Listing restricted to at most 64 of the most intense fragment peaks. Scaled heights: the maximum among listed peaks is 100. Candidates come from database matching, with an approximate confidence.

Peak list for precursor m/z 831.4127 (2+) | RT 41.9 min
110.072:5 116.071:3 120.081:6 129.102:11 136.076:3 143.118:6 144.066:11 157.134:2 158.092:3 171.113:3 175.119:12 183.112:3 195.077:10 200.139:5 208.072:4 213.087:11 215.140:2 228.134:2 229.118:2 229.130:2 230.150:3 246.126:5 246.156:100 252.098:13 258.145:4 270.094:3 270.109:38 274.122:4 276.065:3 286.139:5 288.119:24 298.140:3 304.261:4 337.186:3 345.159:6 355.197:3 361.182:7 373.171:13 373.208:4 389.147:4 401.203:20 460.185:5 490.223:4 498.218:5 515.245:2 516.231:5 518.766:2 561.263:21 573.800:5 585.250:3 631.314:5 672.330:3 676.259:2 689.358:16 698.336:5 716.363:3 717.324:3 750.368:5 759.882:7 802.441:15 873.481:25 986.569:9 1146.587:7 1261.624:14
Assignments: 175.119 y1, 246.156 y2, 361.182 y3, 490.223 y4, 561.263 y5, 689.358 y6, 802.441 y7, 873.481 y8, 986.569 y9, 1146.587 y10, 573.800 y10++, 1261.624 y11, 631.314 y11++, 716.363 y13++, 759.882 y14++, 144.066 b1, 288.119 b3, 401.203 b4, 516.231 b5, 676.259 b6, 158.092 y1-NH3, 229.130 y2-NH3, 672.330 y6-NH3, 213.087 b2-H2O, 270.109 b3-H2O, 498.218 b5-H2O, 116.071 a1, 373.208 a4, 143.118 internal-GI-CO, 171.113 internal-GI, 200.139 internal-KA, 229.118 internal-ID, 246.126 internal-C[Carbamidomethyl]L-CO, 258.145 internal-SGI, 274.122 internal-C[Carbamidomethyl]L, 276.065 internal-DC[Carbamidomethyl], 286.139 internal-GID, 345.159 internal-C[Carbamidomethyl]LA, 373.171 internal-SGID, 389.147 internal-IDC[Carbamidomethyl], 460.185 internal-DC[Carbamidomethyl]LA
Proposed peptide: [Acetyl]-TSGIDC[Carbamidomethyl]LALKAEDAR
Chance of being right: 99%
Other possibilities: none
Mods: acetylation on the N-terminus and carbamidomethylation on C6
Chemical formula: C68H116N20O26S
Calculated monoisotopic mass: 1660.8090 Da
Error: +1.1 ppm
Explained intensity: 82%
Cleavages seen: 14 of 14
Precursor neutral mass: 1660.811 Da

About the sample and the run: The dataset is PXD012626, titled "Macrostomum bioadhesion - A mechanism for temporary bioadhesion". In terms of species, the sample is from Macrostomum lignano. Experimental condition: strain: DV1. Peptides were generated by digestion with trypsin. The fragmentation method was HCD, and the measurements were made on Q Exactive.